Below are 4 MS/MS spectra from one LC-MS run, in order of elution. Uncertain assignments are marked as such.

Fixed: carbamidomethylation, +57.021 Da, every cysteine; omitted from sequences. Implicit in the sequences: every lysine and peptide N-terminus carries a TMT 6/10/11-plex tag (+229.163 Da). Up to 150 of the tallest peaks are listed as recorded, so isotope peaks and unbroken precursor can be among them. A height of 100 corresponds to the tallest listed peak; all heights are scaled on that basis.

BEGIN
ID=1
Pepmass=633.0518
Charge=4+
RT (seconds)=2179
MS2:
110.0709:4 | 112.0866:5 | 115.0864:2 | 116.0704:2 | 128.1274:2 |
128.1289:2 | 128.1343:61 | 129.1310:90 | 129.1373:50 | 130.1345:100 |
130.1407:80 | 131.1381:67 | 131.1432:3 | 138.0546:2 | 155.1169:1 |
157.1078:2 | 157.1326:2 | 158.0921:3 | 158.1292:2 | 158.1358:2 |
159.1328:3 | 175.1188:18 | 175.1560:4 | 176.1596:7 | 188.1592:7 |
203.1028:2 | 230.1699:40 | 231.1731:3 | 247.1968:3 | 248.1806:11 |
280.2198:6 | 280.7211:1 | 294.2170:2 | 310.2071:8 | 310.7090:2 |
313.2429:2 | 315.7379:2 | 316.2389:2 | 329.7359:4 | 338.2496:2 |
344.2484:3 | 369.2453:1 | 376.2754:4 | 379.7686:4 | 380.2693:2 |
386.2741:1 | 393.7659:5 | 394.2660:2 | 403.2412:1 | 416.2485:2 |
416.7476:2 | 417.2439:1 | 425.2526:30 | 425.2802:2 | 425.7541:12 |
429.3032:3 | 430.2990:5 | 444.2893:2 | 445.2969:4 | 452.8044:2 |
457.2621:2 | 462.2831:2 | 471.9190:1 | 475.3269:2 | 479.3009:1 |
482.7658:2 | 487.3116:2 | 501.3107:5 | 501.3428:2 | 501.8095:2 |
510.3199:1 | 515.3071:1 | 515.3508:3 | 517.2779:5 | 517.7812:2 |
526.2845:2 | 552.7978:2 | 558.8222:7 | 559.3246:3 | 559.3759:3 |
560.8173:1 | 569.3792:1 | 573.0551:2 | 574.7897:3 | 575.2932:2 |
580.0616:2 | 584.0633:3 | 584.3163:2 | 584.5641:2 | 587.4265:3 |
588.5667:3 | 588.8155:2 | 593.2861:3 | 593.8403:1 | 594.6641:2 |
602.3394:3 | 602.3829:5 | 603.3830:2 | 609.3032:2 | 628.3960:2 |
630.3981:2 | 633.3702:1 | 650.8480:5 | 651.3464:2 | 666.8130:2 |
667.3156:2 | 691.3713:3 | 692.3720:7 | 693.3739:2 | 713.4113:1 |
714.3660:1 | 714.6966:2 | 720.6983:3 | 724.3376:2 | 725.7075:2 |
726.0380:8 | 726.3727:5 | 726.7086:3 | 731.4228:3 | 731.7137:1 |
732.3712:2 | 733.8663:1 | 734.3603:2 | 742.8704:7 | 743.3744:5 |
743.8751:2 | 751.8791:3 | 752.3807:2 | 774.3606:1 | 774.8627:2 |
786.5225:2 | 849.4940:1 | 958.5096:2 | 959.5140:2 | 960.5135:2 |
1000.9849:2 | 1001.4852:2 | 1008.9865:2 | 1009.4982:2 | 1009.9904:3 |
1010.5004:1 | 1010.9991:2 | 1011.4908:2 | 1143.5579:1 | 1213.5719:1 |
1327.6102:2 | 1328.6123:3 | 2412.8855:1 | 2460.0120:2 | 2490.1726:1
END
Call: KAQTNDS(+79.97)DS(+79.97)DTESKR, probability 0.95; KAQTNDS(+79.97)DSDT(+79.97)ESKR, probability 0.05
Localization is not certain.
Chemical formula: C88[13C]12H170N25[15N]3O43P2 | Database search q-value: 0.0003 | Order not shown by the fragments: S7-S9, T11-E12, S13-K14
Interpreted peaks under the best match: 112.0866 [imm(R-NH3)] | 128.1274 [reporter] | 128.1289 [reporter] | 128.1343 [reporter] | 129.1310 [reporter] | 129.1373 [reporter] | 130.1345 [reporter] | 130.1407 [reporter] | 131.1381 [reporter] | 131.1432 [reporter] | 157.1078 [y1-H2O] | 158.0921 [y1-NH3] | 175.1188 [y1] | 230.1699 [intact tag] | 231.1731 [intact tag 13C] | 294.2170 [b1(2+)] | 310.2071 [y3(2+)] | 310.7090 [y3(2+) 13C] | 329.7359 [b2(2+)] | 393.7659 [b3(2+)] | 394.2660 [b3(2+) 13C] | 416.2485 [y5-H2O(2+)] | 416.7476 [y5-H2O(2+) 13C] | 425.2526 [y5(2+)] | 425.7541 [y5(2+) 13C] | 444.2893 [b4(2+)] | 482.7658 [y6(2+)] | 501.3107 [b5(2+)] | 501.8095 [b5(2+) 13C] | 515.3508 [y2-NH3] | 517.2779 [y7-H3PO4(2+)] | 517.7812 [y7-H3PO4(2+) 13C] | 558.8222 [b6(2+)] | 559.3246 [b6(2+) 13C] | 574.7897 [y8-H3PO4(2+)] | 575.2932 [y8-H3PO4(2+) 13C] | 587.4265 [b1] | 602.3829 [y3-NH3] | 603.3830 [y3-NH3 13C] | 650.8480 [b8-H3PO4(2+)] | 651.3464 [b8-H3PO4(2+) 13C] | 731.4228 [y4-NH3] | 786.5225 [b3] | 849.4940 [y5]

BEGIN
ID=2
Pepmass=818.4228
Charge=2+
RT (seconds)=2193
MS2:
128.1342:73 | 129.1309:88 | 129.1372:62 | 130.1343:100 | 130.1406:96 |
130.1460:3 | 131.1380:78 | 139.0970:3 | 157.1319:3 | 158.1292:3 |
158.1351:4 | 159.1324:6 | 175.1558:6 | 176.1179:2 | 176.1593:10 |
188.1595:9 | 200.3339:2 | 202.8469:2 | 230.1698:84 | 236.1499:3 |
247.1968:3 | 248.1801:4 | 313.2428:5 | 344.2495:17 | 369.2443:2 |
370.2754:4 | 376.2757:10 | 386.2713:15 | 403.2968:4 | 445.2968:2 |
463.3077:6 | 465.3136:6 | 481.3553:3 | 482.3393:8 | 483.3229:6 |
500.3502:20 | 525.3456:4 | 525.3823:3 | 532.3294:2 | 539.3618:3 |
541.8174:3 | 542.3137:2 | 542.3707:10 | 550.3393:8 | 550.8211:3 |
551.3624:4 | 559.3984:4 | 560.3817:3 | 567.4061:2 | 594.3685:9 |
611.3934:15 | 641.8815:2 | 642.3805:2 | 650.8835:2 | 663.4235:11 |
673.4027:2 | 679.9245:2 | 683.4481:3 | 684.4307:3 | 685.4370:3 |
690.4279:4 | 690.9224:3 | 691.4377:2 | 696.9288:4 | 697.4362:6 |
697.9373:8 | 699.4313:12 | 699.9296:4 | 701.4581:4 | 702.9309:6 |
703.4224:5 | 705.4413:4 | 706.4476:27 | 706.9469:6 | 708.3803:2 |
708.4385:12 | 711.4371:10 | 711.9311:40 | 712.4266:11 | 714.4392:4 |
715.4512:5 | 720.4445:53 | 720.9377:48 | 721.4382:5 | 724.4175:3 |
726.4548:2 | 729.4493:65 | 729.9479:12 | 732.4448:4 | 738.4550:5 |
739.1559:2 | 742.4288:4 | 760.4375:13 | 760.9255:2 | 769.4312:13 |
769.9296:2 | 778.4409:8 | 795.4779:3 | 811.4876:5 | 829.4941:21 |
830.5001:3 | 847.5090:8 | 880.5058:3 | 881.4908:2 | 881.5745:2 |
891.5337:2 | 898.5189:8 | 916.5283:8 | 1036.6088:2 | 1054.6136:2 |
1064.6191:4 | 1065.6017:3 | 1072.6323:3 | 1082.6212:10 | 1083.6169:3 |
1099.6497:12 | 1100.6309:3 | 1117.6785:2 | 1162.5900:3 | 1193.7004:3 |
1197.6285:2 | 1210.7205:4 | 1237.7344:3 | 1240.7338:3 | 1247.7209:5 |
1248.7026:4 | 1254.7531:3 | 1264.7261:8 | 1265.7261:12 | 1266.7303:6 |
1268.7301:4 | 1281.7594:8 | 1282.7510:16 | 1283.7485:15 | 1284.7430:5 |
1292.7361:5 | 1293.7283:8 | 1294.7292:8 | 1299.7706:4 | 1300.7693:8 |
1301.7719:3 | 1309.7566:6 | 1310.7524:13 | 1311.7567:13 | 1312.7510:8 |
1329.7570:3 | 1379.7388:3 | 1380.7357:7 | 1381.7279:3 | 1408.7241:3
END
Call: RRS(+79.97)PS(+79.97)LSSK, probability 0.90
Chemical formula: C57[13C]8H118N18[15N]2O24P2 | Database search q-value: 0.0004 | Order not shown by the fragments: S3-S5
Interpreted peaks: 128.1342 [reporter] | 129.1309 [reporter] | 129.1372 [reporter] | 130.1343 [reporter] | 130.1406 [reporter] | 130.1460 [reporter] | 131.1380 [reporter] | 230.1698 [intact tag] | 376.2757 [y1] | 386.2713 [b1] | 445.2968 [y2-H2O] | 463.3077 [y2] | 525.3456 [b2-NH3] | 532.3294 [y3-H2O] | 542.3707 [b2] | 550.3393 [y3] | 611.3934 [b3-H3PO4] | 663.4235 [y4] | 732.4448 [y5-H3PO4] | 769.4312 [precursor-H3PO4(2+)] | 769.9296 [precursor-H3PO4(2+) 13C] | 829.4941 [y6-H3PO4] | 830.5001 [y6-H3PO4 13C] | 1162.5900 [b8-H3PO4]

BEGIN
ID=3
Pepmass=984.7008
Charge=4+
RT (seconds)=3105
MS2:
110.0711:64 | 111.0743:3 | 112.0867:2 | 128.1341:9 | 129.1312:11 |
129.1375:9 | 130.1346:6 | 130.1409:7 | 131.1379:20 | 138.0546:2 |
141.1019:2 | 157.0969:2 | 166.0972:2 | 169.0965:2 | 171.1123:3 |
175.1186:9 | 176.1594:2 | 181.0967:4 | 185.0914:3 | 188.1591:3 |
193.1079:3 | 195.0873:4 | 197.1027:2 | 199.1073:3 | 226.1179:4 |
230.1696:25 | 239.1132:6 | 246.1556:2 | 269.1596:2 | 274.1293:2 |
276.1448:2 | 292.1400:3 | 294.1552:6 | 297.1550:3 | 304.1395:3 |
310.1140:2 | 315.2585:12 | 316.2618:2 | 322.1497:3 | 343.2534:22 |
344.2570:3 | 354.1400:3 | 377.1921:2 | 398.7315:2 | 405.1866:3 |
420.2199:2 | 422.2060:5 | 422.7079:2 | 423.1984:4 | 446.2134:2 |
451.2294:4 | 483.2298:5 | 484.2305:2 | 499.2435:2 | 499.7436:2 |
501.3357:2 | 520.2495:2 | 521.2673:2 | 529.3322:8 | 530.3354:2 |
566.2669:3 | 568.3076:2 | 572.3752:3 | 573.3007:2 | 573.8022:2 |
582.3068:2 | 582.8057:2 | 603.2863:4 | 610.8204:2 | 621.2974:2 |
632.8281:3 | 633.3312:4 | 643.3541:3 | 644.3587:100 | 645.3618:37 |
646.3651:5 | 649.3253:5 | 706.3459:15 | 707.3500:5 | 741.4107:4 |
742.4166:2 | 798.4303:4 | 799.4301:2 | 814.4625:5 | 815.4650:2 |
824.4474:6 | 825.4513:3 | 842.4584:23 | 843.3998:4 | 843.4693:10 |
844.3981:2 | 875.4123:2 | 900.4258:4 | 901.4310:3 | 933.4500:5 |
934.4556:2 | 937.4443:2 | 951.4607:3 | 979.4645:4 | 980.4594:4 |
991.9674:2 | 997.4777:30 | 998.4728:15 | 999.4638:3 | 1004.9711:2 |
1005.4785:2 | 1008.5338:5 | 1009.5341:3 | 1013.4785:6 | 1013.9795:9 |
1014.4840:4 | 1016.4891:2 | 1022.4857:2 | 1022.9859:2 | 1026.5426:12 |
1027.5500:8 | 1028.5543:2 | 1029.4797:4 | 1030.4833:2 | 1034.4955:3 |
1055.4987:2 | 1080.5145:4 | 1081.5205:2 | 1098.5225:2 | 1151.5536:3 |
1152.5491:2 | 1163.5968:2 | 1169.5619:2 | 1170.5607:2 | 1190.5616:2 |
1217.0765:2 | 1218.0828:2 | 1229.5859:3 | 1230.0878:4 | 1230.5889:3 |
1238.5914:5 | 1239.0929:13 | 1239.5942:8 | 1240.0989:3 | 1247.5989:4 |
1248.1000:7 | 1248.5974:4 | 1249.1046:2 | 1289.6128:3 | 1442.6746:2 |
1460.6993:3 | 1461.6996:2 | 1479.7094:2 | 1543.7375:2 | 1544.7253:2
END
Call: IWDPTPSHTPAGAAT(+79.97)PGRGDT(+79.97)PGHATPGHGGATSSAR, probability 0.60; IWDPTPSHT(+79.97)PAGAATPGRGDT(+79.97)PGHATPGHGGATSSAR, probability 0.30
Localization is not certain.
Interpreted peaks under the best match: 110.0711 [imm(H)] | 111.0743 [imm(H) 13C] | 112.0867 [imm(R-NH3)] | 128.1341 [reporter] | 129.1312 [reporter] | 129.1375 [reporter] | 130.1346 [reporter] | 130.1409 [reporter] | 131.1379 [reporter] | 141.1019 [int PA-CO] | 157.0969 [int PS-CO] | 169.0965 [int PA] | 171.1123 [int PT-CO] | 175.1186 [y1] | 181.0967 [int PT-H2O] | 185.0914 [int PS] | 195.0873 [int GH] | 199.1073 [int PT] | 226.1179 [int PAG] | 230.1696 [intact tag] | 239.1132 [int HT] | 246.1556 [y2] | 292.1400 [int PGH] | 297.1550 [int PAGA] | 304.1395 [int PSH-H2O] | 315.2585 [a1] | 316.2618 [a1 13C] | 322.1497 [int PSH] | 343.2534 [b1] | 344.2570 [b1 13C] | 420.2199 [y4] | 422.2060 [y9(2+)] | 422.7079 [y9(2+) 13C] | 423.1984 [int TPSH] | 483.2298 [int PGRGD] | 484.2305 [int PGRGD 13C] | 499.2435 [y11(2+)] | 499.7436 [y11(2+) 13C] | 501.3357 [a2] | 520.2495 [int PTPSH] | 521.2673 [y5] | 529.3322 [b2] | 530.3354 [b2 13C] | 573.3007 [b8-H2O(2+)] | 573.8022 [b8-H2O(2+) 13C] | 582.3068 [b8(2+)] | 582.8057 [b8(2+) 13C] | 621.2974 [int PTPSHT] | 632.8281 [b9(2+)] | 633.3312 [b9(2+) 13C] | 644.3587 [b3] | 645.3618 [b3 13C] | 646.3651 [b3 13C2] | 649.3253 [y7] | 706.3459 [y8] | 707.3500 [y8 13C] | 741.4107 [b4] | 742.4166 [b4 13C] | 814.4625 [a5] | 815.4650 [a5 13C] | 824.4474 [b5-H2O] | 825.4513 [b5-H2O 13C] | 842.4584 [b5] | 843.3998 [y9] | 843.4693 [b5 13C] | 844.3981 [y9 13C] | 900.4258 [y10] | 901.4310 [y10 13C] | 979.4645 [y11-H2O] | 980.4594 [y11-H2O 13C] | 997.4777 [y11] | 998.4728 [y11 13C] | 1008.5338 [b7-H2O] | 1009.5341 [b7-H2O 13C] | 1013.4785 [y22-H3PO4(2+)] | 1013.9795 [y22-H3PO4(2+) 13C] | 1014.4840 [y22-H3PO4(2+) 13C2] | 1026.5426 [b7] | 1027.5500 [b7 13C] | 1028.5543 [b7 13C2] | 1080.5145 [y12-H2O] | 1081.5205 [y12-H2O 13C] | 1098.5225 [y12] | 1151.5536 [y13-H2O] | 1152.5491 [y13-H2O 13C] | 1163.5968 [b8] | 1169.5619 [y13] | 1170.5607 [y13 13C] | 1442.6746 [y16-H2O] | 1460.6993 [y16] | 1461.6996 [y16 13C] | 1543.7375 [y17-H3PO4]

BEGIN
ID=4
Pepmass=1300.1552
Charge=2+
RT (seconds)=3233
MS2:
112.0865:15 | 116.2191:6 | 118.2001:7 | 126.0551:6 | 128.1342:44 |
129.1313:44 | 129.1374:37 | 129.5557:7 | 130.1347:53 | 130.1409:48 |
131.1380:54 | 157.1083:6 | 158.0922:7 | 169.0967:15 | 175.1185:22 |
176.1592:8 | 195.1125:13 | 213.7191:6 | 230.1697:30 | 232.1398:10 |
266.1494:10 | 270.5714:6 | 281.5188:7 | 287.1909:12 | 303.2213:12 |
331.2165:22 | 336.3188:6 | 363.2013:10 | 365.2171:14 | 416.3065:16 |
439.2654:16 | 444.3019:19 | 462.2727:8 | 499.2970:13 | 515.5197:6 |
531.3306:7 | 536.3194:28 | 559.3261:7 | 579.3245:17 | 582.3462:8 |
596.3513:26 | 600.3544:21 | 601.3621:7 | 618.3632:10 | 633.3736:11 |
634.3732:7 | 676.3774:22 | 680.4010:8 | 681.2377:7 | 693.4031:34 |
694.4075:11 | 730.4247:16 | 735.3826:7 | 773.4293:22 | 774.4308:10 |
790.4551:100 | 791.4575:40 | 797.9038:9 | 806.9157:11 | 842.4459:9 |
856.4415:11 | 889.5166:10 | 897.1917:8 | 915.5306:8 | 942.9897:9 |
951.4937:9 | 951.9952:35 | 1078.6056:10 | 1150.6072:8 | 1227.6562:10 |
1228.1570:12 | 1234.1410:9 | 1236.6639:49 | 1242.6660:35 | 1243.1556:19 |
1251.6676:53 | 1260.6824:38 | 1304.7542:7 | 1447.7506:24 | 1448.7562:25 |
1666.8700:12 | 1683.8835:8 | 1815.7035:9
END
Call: TLSSPS(+79.97)NRPSGETSVPPPPAVGR, probability 0.60; TLSS(+79.97)PSNRPSGETSVPPPPAVGR, probability 0.35
Localization is not certain.
Interpreted peaks under the best match: 112.0865 [imm(R-NH3)] | 128.1342 [reporter] | 129.1313 [reporter] | 129.1374 [reporter] | 130.1347 [reporter] | 130.1409 [reporter] | 131.1380 [reporter] | 157.1083 [y1-H2O] | 158.0922 [y1-NH3] | 169.0967 [int PA] | 175.1185 [y1] | 195.1125 [int PP] | 230.1697 [intact tag] | 232.1398 [y2] | 266.1494 [int PPA] | 303.2213 [a1] | 331.2165 [b1] | 363.2013 [int PPPA] | 365.2171 [int PPAV] | 416.3065 [a2] | 444.3019 [b2] | 462.2727 [int PPPAV] | 499.2970 [y5] | 531.3306 [b3] | 559.3261 [int PPPPAV] | 579.3245 [y6-NH3] | 596.3513 [y6] | 600.3544 [b4-H2O] | 601.3621 [b4-H2O 13C] | 618.3632 [b4] | 676.3774 [y7-NH3] | 693.4031 [y7] | 694.4075 [y7 13C] | 773.4293 [y8-NH3] | 774.4308 [y8-NH3 13C] | 790.4551 [y8] | 791.4575 [y8 13C] | 806.9157 [b14-H3PO4(2+)] | 856.4415 [b15-H3PO4(2+)] | 889.5166 [y9] | 1447.7506 [y15] | 1448.7562 [y15 13C]

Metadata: The biological material was derived from Homo sapiens. The sample: strain: KKU-100; material: biliary tract cancer cells; extract: IMAC phosphopeptide enrichment. The digestion used trypsin. The mass spectrometer used for acquisition was Q Exactive.